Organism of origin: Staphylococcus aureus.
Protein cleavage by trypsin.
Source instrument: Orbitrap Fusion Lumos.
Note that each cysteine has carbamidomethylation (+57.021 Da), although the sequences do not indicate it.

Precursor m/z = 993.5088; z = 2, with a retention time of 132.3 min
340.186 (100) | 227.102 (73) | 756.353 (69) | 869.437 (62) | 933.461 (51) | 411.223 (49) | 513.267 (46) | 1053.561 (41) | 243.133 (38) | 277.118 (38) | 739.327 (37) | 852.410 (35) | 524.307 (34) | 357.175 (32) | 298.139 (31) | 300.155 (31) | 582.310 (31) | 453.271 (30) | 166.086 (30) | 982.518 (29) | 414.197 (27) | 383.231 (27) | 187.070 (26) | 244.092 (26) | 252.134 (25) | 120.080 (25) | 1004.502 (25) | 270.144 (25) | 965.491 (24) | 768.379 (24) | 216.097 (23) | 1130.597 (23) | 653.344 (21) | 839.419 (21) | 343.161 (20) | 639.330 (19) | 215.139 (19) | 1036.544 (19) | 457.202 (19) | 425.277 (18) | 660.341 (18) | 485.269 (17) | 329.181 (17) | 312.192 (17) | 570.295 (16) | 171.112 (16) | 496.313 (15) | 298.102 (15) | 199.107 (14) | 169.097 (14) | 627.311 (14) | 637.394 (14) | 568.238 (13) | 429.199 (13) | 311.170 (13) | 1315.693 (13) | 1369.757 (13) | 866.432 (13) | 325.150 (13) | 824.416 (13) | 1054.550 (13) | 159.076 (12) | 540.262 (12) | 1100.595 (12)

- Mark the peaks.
  340.186 -> internal-PEI, 756.353 -> b7, 869.437 -> b8, 933.461 -> y8, 411.223 -> internal-IAPE, 513.267 -> b5, 1053.561 -> b10, 277.118 -> y2-H2O, 739.327 -> b7-NH3, 852.410 -> b8-NH3, 357.175 -> internal-NEI, 298.139 -> internal-APE, 300.155 -> b3, 582.310 -> internal-PEIIE, 453.271 -> internal-PEII, 166.086 -> y1, 982.518 -> b9, 414.197 -> b4, 120.080 -> imm. F, 1004.502 -> y9, 965.491 -> b9-NH3, 343.161 -> internal-VEN, 1036.544 -> b10-NH3, 457.202 -> internal-ENVN, 485.269 -> a5, 171.112 -> b2, 627.311 -> b6, 429.199 -> internal-IEGE, 325.150 -> internal-VEN-H2O

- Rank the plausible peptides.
  1. AVENVNEIIAPEIIEGEF [almost certain, 99%]

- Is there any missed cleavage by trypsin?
  No site was missed.

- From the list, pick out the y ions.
  y1, y8 and y9.

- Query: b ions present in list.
  b2, b3, b4, b5, b6, b7, b8, b9 and b10.